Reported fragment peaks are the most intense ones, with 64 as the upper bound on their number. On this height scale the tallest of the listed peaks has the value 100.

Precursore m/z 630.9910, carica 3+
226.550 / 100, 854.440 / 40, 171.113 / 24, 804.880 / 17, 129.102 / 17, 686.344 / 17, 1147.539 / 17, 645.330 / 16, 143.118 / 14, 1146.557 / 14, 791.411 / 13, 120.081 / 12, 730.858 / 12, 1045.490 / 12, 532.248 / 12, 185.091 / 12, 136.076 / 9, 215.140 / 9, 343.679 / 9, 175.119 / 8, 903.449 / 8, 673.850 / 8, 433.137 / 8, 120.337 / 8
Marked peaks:
* 175.12 = y1 +R
* 532.25 = y4 +NNE
* 645.33 = y5 +L
* 1045.49 = y9
* 730.86 = y13++
* 171.11 = b2 +VA
* 143.12 = a2
* 120.08 = Imm-F
Suggested sequence: VALFDAKTGDEVLNNER
Posterior probability: 90%
Other possibilities: nothing close
PTMs: none; Calculated mass: 1889.9483 Da; Mass error: +1.5 ppm; Share of listed intensity explained: 27%; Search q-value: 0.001; Order not fixed by the main ion series: V1-A2, L3-F4, D5-T8, G9-V12, N14-E16

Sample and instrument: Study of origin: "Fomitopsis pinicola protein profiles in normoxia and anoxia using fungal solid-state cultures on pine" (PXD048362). The sample was obtained from Fomitopsis pinicola. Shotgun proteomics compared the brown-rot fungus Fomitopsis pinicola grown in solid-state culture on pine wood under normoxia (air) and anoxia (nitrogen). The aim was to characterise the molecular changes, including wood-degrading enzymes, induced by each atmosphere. The digestion used trypsin. Data were collected on Orbitrap Exploris 480.